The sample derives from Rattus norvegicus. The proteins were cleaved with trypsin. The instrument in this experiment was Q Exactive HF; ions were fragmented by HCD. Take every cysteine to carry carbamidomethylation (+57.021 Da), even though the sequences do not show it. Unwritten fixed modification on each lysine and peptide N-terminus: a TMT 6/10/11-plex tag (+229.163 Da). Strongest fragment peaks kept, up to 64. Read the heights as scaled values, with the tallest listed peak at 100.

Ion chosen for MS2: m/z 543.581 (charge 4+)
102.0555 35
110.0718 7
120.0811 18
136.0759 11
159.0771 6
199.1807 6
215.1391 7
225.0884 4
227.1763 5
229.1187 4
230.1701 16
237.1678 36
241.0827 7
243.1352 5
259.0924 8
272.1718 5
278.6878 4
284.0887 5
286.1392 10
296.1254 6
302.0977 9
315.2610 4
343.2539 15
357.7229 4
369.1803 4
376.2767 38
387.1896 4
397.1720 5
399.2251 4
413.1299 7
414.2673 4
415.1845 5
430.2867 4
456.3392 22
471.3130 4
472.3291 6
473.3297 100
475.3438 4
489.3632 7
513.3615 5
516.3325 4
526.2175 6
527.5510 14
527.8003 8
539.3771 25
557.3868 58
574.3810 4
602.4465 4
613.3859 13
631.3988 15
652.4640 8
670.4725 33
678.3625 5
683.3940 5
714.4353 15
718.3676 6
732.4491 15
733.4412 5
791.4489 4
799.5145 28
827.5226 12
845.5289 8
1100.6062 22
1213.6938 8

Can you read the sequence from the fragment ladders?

The precursor ion (m/z 543.581, charge 4+) has a neutral mass of 2170.295 Da.

Starting from water plus a proton (19.018), the y series reads from the C-terminus:
y1 376.2767: +357.2589 = K(+229.16)
y2 473.3297: +97.0530 = P
y3 574.3810: +101.0513 = T
y4 631.3988: +57.0178 = G
y5 732.4491: +101.0503 = T
y6 845.5289: +113.0798 = L/I
Taking the last y ion from MH+ leaves 1325.77 = residues left unassigned

b series, N-terminal end first, starting from the mass of a proton (1.007):
b1 343.2539: +342.2466 = L/I with the terminal +229.16
b2 456.3392: +113.0853 = L/I
b3 557.3868: +101.0476 = T
b4 670.4725: +113.0857 = L/I
b5 799.5145: +129.0420 = E
b? 1100.6062: +301.0917 = a gap that could be D + W
b? 1213.6938: +113.0876 = L/I

Across the two ladders, b 1213.6938 to the complement of y 845.5289: 113.09 = L/I

The steps fix LLTLE[gap 301.0917]LLLTGTPK, where a mass stands for residues that they leave open. L = Leu or Ile.

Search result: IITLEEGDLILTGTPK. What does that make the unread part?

EGD weighs 301.091, for the gap of 301.0917.
Total: 2170.287 Da calculated, 2170.295 Da from the precursor.

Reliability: firm
Annotation: 102.0555 -> Imm-E | 159.0771 -> internal TG | 199.1807 -> internal LI-CO | 215.1391 -> internal IT | 227.1763 -> internal LI | 229.1187 -> internal DL | 230.1701 -> tag ion | 237.1678 -> y2^2 | 241.0827 -> internal EE-H2O | 243.1352 -> internal LE | 259.0924 -> internal EE | 278.6878 -> y3-H2O^2 | 284.0887 -> internal EGD-H2O | 286.1392 -> internal GDL | 302.0977 -> internal EGD | 315.2610 -> a1 | 343.2539 -> b1 | 357.7229 -> y5-H2O^2 | 376.2767 -> y1 | 399.2251 -> internal GDLI | 414.2673 -> y6-H2O^2 | 415.1845 -> internal EGDL | 456.3392 -> b2 | 473.3297 -> y2 | 539.3771 -> b3-H2O | 557.3868 -> b3 | 574.3810 -> y3 | 613.3859 -> y4-H2O | 631.3988 -> y4 | 652.4640 -> b4-H2O | 670.4725 -> b4 | 714.4353 -> y5-H2O | 732.4491 -> y5 | 799.5145 -> b5 | 827.5226 -> y6-H2O | 845.5289 -> y6 | 1100.6062 -> b8 | 1213.6938 -> b9